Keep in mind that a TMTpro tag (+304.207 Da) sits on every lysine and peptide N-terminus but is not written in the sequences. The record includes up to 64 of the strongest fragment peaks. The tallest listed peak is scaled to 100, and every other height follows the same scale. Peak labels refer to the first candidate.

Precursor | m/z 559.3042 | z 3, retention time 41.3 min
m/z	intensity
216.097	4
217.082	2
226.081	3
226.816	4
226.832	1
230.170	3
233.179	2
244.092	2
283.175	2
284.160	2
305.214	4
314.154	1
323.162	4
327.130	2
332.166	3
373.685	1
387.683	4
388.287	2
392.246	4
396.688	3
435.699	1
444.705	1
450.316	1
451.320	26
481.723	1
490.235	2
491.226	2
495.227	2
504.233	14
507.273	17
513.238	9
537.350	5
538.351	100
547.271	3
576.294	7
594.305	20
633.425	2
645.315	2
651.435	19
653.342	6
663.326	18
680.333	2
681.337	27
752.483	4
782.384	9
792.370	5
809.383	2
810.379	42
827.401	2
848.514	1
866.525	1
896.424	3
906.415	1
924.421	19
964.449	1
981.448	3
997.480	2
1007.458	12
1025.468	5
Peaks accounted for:
- 216.097: NT internal
- 217.082: SE internal
- 226.081: EN-H2O internal
- 244.092: EN internal
- 305.214: whole tag
- 392.246: b1
- 451.320: y1
- 507.273: b2
- 538.351: y2
- 576.294: b3-H2O
- 594.305: b3
- 633.425: y3-H2O
- 651.435: y3
- 653.342: a4
- 663.326: b4-H2O
- 681.337: b4
- 752.483: y4
- 782.384: a5
- 792.370: b5-H2O
- 810.379: b5
- 848.514: y5-H2O
- 866.525: y5
- 896.424: a6
- 906.415: b6-H2O
- 924.421: b6
- 997.480: a7
- 1007.458: b7-H2O
- 1025.468: b7
First choice: SDSSENTLSK, very strong, 99%
Modified residues: only the fixed ones | Calculated monoisotopic mass: 1674.8921 Da | Error: -0.8 ppm | Share of listed intensity explained: 80% | Bond coverage: 9 of 9 | Protein's organism: Bdellovibrio bacteriovorus

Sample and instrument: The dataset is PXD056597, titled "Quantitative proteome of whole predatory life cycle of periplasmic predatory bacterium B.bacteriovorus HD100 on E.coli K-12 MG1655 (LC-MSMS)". The biological material was derived from Bdellovibrio bacteriovorus HD100. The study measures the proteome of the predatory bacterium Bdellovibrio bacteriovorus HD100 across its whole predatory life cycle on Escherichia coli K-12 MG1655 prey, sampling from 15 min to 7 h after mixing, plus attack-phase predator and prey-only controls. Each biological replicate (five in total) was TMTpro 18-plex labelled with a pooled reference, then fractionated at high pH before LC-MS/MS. Experimental condition: strain: HD100 and K-12 MG1655; material: cell pellet; genotype: wild type; medium: Ca/HEPES buffer. The proteins were cleaved with trypsin. The peptides were measured on Orbitrap Fusion Lumos.